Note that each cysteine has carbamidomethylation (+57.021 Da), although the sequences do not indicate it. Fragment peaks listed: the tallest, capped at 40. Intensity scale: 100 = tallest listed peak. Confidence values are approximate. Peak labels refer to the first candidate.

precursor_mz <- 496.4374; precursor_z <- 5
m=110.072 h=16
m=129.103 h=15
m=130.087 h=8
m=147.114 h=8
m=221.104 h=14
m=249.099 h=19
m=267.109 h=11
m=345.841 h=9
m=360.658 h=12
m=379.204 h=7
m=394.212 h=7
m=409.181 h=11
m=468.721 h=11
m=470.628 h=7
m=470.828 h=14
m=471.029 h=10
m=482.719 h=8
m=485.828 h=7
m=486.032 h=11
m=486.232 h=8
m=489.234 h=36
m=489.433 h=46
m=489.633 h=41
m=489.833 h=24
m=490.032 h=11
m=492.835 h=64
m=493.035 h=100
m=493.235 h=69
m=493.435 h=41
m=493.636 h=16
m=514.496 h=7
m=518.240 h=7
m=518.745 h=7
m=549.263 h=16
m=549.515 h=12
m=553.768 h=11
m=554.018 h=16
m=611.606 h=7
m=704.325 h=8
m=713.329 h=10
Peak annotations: y1 +K (147.11) | y3 +TM (379.20) | y7 2+ (394.21) | y20 5+ (470.63) | b2 +EH (267.11) | b12 2+ (713.33) | y1-H2O (129.10) | y1-NH3 (130.09) | y9-NH3 2+ (518.75) | b2-H2O (249.10) | b6-H2O 2+ (360.66) | b7-H2O 2+ (409.18) | b8-H2O 2+ (482.72) | b9-H2O 2+ (518.24) | b12-H2O 2+ (704.33) | p-H2O 5+ (492.84) | p-NH3 5+ (493.04) | Imm-H (110.07) | y20 5+ iso1 (470.83) | y20 5+ iso2 (471.03) | p-NH3 5+ iso1 (493.24) | p-NH3 5+ iso2 (493.44) | p-NH3 5+ iso3 (493.64)
Sequences that fit:
* EHGEREPFAEKDEHTGIHTMK: 90%
Modified residues: none
Elemental formula: C105H160N32O36S
Calculated monoisotopic mass: 2477.1394 Da
Precursor error: +4.5 ppm
Protein match: Protein FAM9A (FAM9A, Q8IZU1)
Residues: 99-119
Order taken from the database: G3-D12, E13-H14, T15-H18, T19-M20

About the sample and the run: Origin (species): Homo sapiens. Peptide fragmentation: HCD.